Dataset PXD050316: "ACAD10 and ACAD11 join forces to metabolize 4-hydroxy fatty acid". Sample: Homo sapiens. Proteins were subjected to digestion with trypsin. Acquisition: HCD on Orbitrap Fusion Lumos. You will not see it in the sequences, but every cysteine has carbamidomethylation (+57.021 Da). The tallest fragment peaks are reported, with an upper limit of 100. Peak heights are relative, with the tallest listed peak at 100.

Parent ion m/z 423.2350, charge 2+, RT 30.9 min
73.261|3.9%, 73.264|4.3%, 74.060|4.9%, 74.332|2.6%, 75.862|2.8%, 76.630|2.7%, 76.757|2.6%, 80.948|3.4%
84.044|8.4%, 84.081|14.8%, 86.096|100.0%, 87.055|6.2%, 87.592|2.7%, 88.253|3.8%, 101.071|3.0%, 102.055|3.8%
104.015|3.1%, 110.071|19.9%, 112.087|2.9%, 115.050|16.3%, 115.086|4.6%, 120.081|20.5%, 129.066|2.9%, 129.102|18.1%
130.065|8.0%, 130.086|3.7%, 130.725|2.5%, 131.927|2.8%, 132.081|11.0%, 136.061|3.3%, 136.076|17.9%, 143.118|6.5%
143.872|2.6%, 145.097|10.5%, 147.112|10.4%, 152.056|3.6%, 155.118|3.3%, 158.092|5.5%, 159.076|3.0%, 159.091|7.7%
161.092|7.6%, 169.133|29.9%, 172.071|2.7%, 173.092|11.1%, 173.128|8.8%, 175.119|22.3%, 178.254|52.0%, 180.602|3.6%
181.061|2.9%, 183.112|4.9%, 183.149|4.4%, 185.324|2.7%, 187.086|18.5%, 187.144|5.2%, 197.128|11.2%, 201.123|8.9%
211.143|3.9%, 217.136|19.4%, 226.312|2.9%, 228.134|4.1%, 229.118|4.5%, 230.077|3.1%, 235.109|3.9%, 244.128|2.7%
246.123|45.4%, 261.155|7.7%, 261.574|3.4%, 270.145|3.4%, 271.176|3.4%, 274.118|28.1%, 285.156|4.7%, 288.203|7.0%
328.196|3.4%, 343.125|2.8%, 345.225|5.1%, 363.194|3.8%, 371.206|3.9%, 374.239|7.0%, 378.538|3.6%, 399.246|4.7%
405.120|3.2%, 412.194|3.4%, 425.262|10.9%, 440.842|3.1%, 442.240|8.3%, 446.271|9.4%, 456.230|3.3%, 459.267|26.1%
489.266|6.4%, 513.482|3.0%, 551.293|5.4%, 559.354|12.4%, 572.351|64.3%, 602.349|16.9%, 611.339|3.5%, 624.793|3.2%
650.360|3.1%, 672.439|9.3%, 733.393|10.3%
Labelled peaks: {"175.119": "y_1 +R", "288.203": "y_2 +I", "345.225": "y_3 +G", "459.267": "y_4 +N", "572.351": "y_5 +I", "274.118": "b_2 +SW", "158.092": "y_1-NH3", "271.176": "y_2-NH3", "328.196": "y_3-NH3", "442.240": "y_4-NH3", "371.206": "y_6-NH3^2", "246.123": "a_2", "285.156": "int ING", "86.096": "L/I immonium", "87.055": "N immonium", "112.087": "R-NH3 immonium", "159.091": "W immonium"}
Peptide call: SWINGIR
Confidence: almost certain
Precursor mass error: -0.1 ppm
Share of listed intensity explained: 36%
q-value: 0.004
Taxon: Homo sapiens
Observed mass: 844.455 Da
Order not fixed by the main ion series: S1-W2